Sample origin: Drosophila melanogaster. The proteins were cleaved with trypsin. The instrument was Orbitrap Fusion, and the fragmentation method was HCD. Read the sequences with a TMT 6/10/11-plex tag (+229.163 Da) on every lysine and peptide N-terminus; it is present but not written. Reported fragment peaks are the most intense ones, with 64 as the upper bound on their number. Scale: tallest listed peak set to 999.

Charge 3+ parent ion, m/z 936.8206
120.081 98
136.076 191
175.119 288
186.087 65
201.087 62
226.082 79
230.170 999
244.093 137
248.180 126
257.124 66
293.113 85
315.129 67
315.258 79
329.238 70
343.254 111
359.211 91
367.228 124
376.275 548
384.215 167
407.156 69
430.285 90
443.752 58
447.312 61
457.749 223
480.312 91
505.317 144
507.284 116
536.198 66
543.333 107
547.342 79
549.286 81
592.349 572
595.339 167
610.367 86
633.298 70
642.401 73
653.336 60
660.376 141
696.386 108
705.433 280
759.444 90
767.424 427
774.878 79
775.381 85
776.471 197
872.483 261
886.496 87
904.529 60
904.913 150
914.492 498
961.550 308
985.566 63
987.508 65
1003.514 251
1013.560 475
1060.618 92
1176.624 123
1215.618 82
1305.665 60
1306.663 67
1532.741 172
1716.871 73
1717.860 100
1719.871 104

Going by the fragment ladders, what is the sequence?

Charge 3+ and m/z 936.8206 put the neutral mass of the precursor at 2807.440 Da.

y ions read from the C-terminal end; the starting point is water plus a proton (19.018):
y1 376.275: +357.257 = K(+229.16)
y2 505.317: +129.042 = E
y3 592.349: +87.032 = S
y4 705.433: +113.084 = L/I
y5 776.471: +71.038 = A
y6 904.529: +128.058 = Q
y7 961.550: +57.021 = G
y8 1060.618: +99.068 = V
Gap between the last y ion and the whole peptide (MH+): 1747.83 = a gap (residues unknown)

b ions, from the N-terminus, starting at a proton (1.007):
b1 367.228: +366.221 = H with the terminal +229.16
b2 480.312: +113.084 = L/I
b3 595.339: +115.027 = D
b4 696.386: +101.047 = T
b5 767.424: +71.038 = A
b6 914.492: +147.068 = F
b7 1013.560: +99.068 = V
b8 1176.624: +163.064 = Y
b9 1305.665: +129.041 = E

Joining the ladders at b 1305.665 and y 1060.618: 443.17 = a gap (residues unknown)

Sequence with mass gaps: HLDTAFVYE[gap 443.17]VGQALSEK. Leu and Ile weigh the same, so both are written L.

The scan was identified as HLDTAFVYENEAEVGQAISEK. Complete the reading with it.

The gap of 443.17 is NEAE, calculated 443.165.
The peptide's calculated mass is 2807.438 Da.

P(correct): 99%
Peak assignments: y1 376.275 | y2 505.317 | y3 592.349 | y4 705.433 | y5 776.471 | y6 904.529 | y7 961.550 | y8 1060.618 | b1 367.228 | b2 480.312 | b3 595.339 | b4 696.386 | b5 767.424 | b5(2+) 384.215 | b6 914.492 | b6(2+) 457.749 | b7 1013.560 | b7(2+) 507.284 | b8 1176.624 | b9 1305.665 | b9(2+) 653.336 | b11(2+) 774.878 | y5-NH3 759.444 | a6 886.496 | a7 985.566 | int GQ 186.087 | int EA 201.087 | int EN-H2O 226.082 | int EN 244.093 | int GQA 257.124 | int YE 293.113 | int NEA 315.129 | int YEN 407.156 | int YENE 536.198 | immonium F 120.081 | immonium Y 136.076 | whole tag 230.170 | b11(2+) iso1 775.381 | b9 iso1 1306.663